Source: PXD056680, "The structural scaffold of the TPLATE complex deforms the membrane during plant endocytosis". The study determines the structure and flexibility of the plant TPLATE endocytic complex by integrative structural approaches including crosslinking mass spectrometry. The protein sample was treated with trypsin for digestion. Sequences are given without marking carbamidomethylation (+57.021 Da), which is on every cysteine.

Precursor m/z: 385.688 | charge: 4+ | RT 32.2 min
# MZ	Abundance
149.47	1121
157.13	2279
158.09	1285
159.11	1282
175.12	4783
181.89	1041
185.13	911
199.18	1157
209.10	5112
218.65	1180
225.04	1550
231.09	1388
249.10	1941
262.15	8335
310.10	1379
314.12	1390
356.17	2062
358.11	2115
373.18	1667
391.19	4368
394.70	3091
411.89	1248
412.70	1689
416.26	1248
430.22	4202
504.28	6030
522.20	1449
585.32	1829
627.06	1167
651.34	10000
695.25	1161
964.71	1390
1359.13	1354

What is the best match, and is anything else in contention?
DQHNSVAHFLESR - very high, 99%

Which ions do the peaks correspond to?
y1-NH3 at 158.09, y1 at 175.12, int AH at 209.10, y2 at 262.15, int AHF at 356.17, y3-H2O at 373.18, y3 at 391.19, y6 2+ at 394.70, y7 2+ at 430.22, y4 at 504.28, y5 at 651.34

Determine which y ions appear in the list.
y1, y2, y3, y4, y5, y6 and y7.